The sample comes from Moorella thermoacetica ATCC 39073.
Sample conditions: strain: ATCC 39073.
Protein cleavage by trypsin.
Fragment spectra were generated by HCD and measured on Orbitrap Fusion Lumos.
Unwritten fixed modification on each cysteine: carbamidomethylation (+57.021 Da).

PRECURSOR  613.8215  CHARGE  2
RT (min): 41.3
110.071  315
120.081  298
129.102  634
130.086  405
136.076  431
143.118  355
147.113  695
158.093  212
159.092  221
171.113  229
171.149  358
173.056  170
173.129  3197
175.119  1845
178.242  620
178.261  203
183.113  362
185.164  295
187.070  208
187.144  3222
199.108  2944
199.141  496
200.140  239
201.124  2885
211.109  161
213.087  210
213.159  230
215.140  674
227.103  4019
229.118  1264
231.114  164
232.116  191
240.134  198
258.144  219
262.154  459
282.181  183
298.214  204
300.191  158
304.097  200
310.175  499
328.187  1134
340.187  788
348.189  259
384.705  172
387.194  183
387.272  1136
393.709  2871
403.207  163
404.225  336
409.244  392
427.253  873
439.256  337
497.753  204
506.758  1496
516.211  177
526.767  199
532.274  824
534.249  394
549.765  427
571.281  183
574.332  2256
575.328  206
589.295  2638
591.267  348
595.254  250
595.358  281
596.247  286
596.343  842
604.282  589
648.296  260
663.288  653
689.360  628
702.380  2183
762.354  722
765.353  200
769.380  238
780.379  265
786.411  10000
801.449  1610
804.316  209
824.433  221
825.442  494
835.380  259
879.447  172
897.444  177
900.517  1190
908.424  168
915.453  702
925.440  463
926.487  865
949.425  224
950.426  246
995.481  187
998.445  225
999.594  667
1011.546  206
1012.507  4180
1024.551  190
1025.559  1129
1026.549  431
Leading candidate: TLPEPDGLTQR [99%]
Modified residues: none
Matched intensity: 38%
Bonds covered: 7 of 10
Observed mass: 1225.628 Da
Order taken from the database: T1-L2, G7-L8, T9-Q10
Peaks accounted for:
* 786.411 = y7
* 1012.507 = y9
* 187.144 = a2
* 393.709 = y7(2+)
* 574.332 = y5
* 175.119 = y1
* 506.758 = y9(2+)
* 340.187 = int(LPE)
* 915.453 = y8
* 215.140 = b2
* 689.360 = y6
* 404.225 = y3
* 769.380 = y7-NH3
* 158.093 = y1-NH3
* 497.753 = y9-H2O(2+)
* 995.481 = y9-NH3
* 387.194 = y3-NH3
* 897.444 = y8-H2O
* 384.705 = y7-H2O(2+)
Looks chimeric with: EVVVVIGPSGSGK (2+, m/z 614.35): y1 147.113, b2 229.118, b3 328.187, y4 348.189, b4 427.253, y6 532.274, y7 589.295, y8 702.380, y9 801.449, y10 900.517